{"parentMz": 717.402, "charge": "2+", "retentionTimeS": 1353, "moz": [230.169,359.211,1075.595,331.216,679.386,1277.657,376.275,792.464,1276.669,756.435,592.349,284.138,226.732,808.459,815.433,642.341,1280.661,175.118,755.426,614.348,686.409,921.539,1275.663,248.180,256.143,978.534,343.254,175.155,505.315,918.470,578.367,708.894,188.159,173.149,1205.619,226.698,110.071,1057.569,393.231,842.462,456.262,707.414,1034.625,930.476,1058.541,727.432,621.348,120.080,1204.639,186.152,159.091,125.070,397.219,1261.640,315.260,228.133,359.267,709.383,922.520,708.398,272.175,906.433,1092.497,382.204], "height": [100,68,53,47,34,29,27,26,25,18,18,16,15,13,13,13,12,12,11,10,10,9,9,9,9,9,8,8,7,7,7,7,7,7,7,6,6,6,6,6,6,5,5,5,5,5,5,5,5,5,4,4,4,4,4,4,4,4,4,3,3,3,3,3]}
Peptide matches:
1. [TMT6plex]-EPWLSSEK[TMT6plex] (prob. 0.99)
Calculated monoisotopic mass: 1432.7968 Da | Intensity explained: 61% | Bond coverage: 7 of 7
Fragment annotation: 159.09 = imm. W, 230.17 = tag ion, 256.14 = internal PW-CO, 284.14 = internal PW, 331.22 = a1, 359.21 = b1, 376.28 = y1, 397.22 = internal PWL, 456.26 = b2, 505.32 = y2, 592.35 = y3, 614.35 = a3, 642.34 = b3, 679.39 = y4, 708.40 = prec-H2O(2+), 708.89 = prec-NH3(2+), 727.43 = a4, 755.43 = b4, 792.46 = y5, 842.46 = b5, 978.53 = y6, 1057.57 = y7-H2O, 1058.54 = b7, 1075.60 = y7

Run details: The sample comes from Arabidopsis thaliana. Sample conditions: material: whole seedlings. For digestion, trypsin was used. Fragmentation: HCD; instrument: Q Exactive.